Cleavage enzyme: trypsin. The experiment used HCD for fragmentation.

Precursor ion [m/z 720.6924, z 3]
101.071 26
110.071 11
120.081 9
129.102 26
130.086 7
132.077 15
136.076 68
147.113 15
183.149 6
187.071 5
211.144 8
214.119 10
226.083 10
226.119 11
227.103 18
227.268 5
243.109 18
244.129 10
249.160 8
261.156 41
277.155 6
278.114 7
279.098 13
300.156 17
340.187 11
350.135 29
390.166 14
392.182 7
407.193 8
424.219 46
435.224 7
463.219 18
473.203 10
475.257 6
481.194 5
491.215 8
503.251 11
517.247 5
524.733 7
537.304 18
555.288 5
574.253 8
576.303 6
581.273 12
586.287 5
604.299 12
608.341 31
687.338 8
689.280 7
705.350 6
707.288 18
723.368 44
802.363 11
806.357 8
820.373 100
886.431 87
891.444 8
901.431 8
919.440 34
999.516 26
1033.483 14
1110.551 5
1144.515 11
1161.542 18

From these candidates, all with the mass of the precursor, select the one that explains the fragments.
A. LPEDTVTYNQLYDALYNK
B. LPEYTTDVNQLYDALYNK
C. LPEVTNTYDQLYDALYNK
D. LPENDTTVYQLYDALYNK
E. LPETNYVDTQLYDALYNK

Selected: B, LPEYTTDVNQLYDALYNK.

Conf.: good, 90%
Other candidates: PLEYTTDVNQLYDALYNK, speculative, 5%
Fragment ions for the first candidate: 147.11 y1 +K, 261.16 y2 +N, 424.22 y3 +Y, 537.30 y4 +L, 608.34 y5 +A, 723.37 y6 +D, 886.43 y7 +Y, 999.52 y8 +L, 211.14 b2 +LP, 340.19 b3 +E, 503.25 b4 +Y, 604.30 b5 +T, 705.35 b6 +T, 820.37 b7 +D, 919.44 b8 +V, 1033.48 b9 +N, 1161.54 b10 +Q, 129.10 y1-H2O, 130.09 y1-NH3, 244.13 y2-NH3, 407.19 y3-NH3, 1110.55 y9-NH3, 555.29 y9-H2O++, 586.29 b5-H2O, 687.34 b6-H2O, 802.36 b7-H2O, 901.43 b8-H2O, 1144.52 b10-NH3, 183.15 a2, 475.26 a4, 576.30 a5, 891.44 a8, 187.07 int. DA, 214.12 int. VN, 227.10 int. PE, 243.11 int. NQ, 249.16 int. LY-CO, 277.16 int. LY, 278.11 int. YN, 279.10 int. YD, 300.16 int. DAL, 350.14 int. YDA, 390.17 int. PEY, 392.18 int. LYD, 463.22 int. LYDA, 481.19 int. YTTD, 491.22 int. PEYT, 707.29 int. PEYTTD, 101.07 Imm-Q, 136.08 Imm-Y